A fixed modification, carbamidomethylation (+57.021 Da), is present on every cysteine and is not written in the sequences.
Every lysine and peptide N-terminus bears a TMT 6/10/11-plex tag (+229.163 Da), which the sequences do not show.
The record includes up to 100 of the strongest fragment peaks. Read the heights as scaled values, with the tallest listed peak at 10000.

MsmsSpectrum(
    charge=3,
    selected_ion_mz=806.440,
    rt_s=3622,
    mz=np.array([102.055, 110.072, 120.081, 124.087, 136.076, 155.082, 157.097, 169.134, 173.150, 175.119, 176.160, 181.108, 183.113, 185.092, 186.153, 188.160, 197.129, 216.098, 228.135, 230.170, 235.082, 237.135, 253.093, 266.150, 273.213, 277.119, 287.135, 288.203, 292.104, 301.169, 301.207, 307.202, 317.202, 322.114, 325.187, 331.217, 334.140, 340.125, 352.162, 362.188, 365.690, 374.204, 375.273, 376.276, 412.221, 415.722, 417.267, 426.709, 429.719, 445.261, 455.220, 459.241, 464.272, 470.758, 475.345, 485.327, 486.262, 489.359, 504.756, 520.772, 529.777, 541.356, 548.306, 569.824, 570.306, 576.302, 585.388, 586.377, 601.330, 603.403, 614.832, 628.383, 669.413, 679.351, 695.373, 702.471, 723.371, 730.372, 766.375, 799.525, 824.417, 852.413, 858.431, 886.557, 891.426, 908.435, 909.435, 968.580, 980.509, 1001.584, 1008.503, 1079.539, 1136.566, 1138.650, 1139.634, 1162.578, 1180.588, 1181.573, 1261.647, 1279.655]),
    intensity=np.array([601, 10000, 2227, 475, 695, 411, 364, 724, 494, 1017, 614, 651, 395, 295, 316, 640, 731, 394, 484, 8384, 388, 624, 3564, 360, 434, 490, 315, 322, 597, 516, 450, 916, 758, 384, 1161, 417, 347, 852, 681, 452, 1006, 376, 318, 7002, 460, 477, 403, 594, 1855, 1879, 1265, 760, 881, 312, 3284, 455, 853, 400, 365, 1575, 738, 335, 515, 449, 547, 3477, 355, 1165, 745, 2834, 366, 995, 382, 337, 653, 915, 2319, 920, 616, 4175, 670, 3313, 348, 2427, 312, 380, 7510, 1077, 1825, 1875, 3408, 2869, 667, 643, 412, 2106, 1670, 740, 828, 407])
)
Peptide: SQMFEGVATVHDSPVQVK
Estimated probability: 99%
Also possible: none close
PTMs: only the fixed ones; Calculated mass: 2416.2826 Da; Cleavages seen: 17 of 17; Organism: Mus musculus; Precursor neutral mass: 2416.298 Da
Interpreted peaks:
ion	m/z
immonium H	110.072
cleaved tag	230.170
b6	909.435
y1	376.276
y5	799.525
int. HD	253.093
b3	576.302
b7	1008.503
b5	852.413
y2	475.345
b8	1079.539
y3	603.403
y6	886.557
b4	723.371
immonium F	120.081
b9-H2O	1162.578
b2	445.261
y7	1001.584
a7	980.509
b9	1180.588
y3-NH3	586.377
int. PVQ	325.187
y4	702.471
int. HDS	340.125
b10-H2O	1261.647
b1	317.202
int. PV	197.129
int. PV-CO	169.134
int. VHD	352.162
a5	824.417
a4	695.373
y8	1138.650
int. VH	237.135
b12++	766.375
immonium E	102.055
a3	548.306
int. FE	277.119
int. VQ	228.135
int. SPVQ	412.221
y8++	569.824
b10	1279.655
a2	417.267
int. HDS-H2O	322.114
int. GV	157.097
int. FEG	334.140
b6-H2O	891.426
int. SP	185.092

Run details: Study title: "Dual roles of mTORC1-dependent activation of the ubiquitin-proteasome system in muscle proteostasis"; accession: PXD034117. Source species: Mus musculus. Experimental condition: material: skeletal muscle. Proteins were subjected to digestion with trypsin. Mass spectrometer used: Q Exactive HF.